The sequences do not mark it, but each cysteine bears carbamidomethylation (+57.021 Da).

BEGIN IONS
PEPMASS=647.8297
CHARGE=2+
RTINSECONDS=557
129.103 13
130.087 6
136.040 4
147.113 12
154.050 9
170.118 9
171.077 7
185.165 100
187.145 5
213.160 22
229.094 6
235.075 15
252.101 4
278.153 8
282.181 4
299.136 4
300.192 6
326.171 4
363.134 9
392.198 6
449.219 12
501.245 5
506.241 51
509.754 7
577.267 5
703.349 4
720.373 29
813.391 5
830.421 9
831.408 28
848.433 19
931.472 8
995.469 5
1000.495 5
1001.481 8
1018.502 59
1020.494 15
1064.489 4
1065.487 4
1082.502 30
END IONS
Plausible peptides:
1) VISM[+15.9949]QK[+86.0368]GGNMK (high)
Calculated mass: 1293.6421 Da | Precursor mass error: +2.1 ppm | Cleavages seen: 9 of 10 | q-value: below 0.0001 | Source protein: Creatine kinase B-type (Ckb, Q04447) | Protein's organism: Mus musculus | Neutral mass: 1293.645 Da | Residues whose order the peaks leave open: V1-I2
Annotated peaks:
129.103: y1-H2O
130.087: y1-NH3
147.113: y1
185.165: a2
213.160: b2
229.094: internal GGN
235.075: internal SM[+15.9949]
278.153: y2
282.181: b3-H2O
300.192: b3
363.134: internal SM[+15.9949]Q
392.198: y3
449.219: y4
506.241: y5
577.267: internal SM[+15.9949]QK[+86.0368]
703.349: y6-NH3
720.373: y6
831.408: y7-NH3
848.433: y7
931.472: y8-CH4SO
995.469: y8
1018.502: y9-CH4SO
1064.489: y9-H2O
1065.487: y9-H2O isotope
1082.502: y9

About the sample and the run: Taxon: Mus musculus. The protease used was trypsin. Spectra were acquired by HCD fragmentation; the instrument was Q Exactive Plus.